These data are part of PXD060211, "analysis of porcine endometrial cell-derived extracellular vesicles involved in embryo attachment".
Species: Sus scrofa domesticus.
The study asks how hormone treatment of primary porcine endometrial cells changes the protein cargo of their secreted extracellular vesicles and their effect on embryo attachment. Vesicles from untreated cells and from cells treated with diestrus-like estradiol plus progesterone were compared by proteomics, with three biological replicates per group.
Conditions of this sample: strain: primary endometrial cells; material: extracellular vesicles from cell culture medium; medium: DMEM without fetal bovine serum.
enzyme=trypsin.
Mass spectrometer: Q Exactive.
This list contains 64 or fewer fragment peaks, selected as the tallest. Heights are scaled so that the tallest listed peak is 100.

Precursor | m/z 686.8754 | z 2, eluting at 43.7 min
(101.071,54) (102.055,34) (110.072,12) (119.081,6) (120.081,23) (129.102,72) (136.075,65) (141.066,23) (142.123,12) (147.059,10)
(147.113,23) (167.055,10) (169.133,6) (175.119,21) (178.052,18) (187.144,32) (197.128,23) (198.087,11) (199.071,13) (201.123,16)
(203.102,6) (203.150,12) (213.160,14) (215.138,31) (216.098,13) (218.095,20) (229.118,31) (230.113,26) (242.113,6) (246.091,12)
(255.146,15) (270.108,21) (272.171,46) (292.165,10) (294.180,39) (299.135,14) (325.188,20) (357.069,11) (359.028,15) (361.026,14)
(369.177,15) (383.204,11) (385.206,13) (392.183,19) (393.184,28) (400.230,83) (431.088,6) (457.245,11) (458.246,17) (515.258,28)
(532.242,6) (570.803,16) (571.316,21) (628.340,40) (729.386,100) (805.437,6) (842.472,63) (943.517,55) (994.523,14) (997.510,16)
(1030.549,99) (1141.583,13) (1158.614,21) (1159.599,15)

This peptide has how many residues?
Residue count: 12.

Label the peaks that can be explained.
imm. Q 101.071; y1 175.119; a2 187.144; b2-H2O 197.128; int. QS-H2O 198.087; int. LD-CO 201.123; b2 215.138; int. QS 216.098; int. LD 229.118; int. TQ 230.113; y2-NH3 255.146; y2 272.171; b3-H2O 325.188; y3-NH3 383.204; y3 400.230; y4 515.258; y10-H2O^2 570.803; y5 628.340; y6 729.386; y7 842.472; y8 943.517; y9 1030.549; y10-NH3 1141.583; y10 1158.614

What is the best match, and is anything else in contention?
  LTQSTLTLDQPR (99%)

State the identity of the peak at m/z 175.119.
The peak at m/z 175.119 belongs to y1, i.e. the last residue (R), charge 1+.

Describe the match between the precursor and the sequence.
Since the calculated m/z is 686.8752, the error works out to +0.3 ppm.

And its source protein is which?
Uroplakin 3B like 2 (UPK3BL2, A0A4X1UIF6), residues 243 to 254 (not unique: other genes encoding it, 6).